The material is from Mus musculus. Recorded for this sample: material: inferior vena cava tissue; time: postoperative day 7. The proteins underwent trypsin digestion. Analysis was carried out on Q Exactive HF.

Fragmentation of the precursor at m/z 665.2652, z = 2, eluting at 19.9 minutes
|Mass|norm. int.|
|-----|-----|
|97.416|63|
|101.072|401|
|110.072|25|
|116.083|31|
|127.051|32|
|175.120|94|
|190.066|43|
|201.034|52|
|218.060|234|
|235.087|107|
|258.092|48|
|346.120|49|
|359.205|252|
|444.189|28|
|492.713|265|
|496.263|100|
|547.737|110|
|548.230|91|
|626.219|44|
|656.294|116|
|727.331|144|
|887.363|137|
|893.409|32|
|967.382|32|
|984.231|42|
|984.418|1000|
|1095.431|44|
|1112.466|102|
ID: GC[Carbamidomethyl]QPC[Carbamidomethyl]AC[Carbamidomethyl]HPSR
Est. probability: 0.99
Formula: C50H80N20O17S3
Precursor error: -1.1 ppm
Bond coverage: 8 of 10
Protein match: Laminin subunit beta-2 (Lamb2, Q61292)
Protein positions: 1092-1102
Protein's organism: Mus musculus
Residues the ladder does not order: G1-C2, P9-S10
Peak annotations: 101.072 = imm. Q, 110.072 = imm. H, 175.120 = y1, 190.066 = a2, 218.060 = b2, 258.092 = internal PC[Carbamidomethyl], 346.120 = b3, 359.205 = y3, 444.189 = y7²⁺, 492.713 = y8²⁺, 496.263 = y4, 547.737 = y9-H2O²⁺, 548.230 = y9-NH3²⁺, 626.219 = internal PC[Carbamidomethyl]AC[Carbamidomethyl]H, 656.294 = y5, 727.331 = y6, 887.363 = y7, 967.382 = y8-NH3, 984.418 = y8, 1112.466 = y9